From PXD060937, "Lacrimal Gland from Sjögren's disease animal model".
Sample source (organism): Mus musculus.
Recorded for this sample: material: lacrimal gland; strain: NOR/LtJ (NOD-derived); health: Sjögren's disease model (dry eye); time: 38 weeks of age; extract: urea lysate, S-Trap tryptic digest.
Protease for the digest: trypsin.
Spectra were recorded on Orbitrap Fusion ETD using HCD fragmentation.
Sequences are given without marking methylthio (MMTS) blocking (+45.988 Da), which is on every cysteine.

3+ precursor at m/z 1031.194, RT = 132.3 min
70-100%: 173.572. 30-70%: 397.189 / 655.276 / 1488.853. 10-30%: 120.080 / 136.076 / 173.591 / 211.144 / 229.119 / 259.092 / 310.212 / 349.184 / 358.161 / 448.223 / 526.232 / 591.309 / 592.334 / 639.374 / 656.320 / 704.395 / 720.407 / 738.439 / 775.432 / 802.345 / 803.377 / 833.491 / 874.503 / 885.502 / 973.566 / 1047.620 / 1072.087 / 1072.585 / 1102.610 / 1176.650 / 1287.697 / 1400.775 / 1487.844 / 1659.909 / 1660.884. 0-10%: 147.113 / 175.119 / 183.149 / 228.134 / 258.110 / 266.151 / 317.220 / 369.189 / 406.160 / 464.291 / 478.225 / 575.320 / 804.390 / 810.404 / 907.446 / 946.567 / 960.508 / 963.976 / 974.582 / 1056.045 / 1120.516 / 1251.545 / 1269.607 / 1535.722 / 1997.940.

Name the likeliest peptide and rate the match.
[Gln->pyro-Glu]-QWVEEFFPSVSLGDPTLETLLQQFGLK
How sure: firm, 99%
Other possibilities: n/a

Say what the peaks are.
397.189: b3; 655.276: b5; 1488.853: y13 M+1; 1487.844: y13; 833.491: y7; 526.232: b4; 358.161: internal VEE; 802.345: b6; 720.407: y6; 1072.585: y20++ M+1; 120.080: Imm-F; 1659.909: y15; 1047.620: y9; 1176.650: y10; 1072.087: y20++; 406.160: internal EEF; 946.567: y8; 575.320: y5-NH3; 317.220: y3; 369.189: a3; 464.291: y4; 147.113: y1

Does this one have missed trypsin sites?
None present.

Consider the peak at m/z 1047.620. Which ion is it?
The peak at m/z 1047.620 is assigned to y9, which represents the last 9 residues (TLLQQFGLK), charge 1+.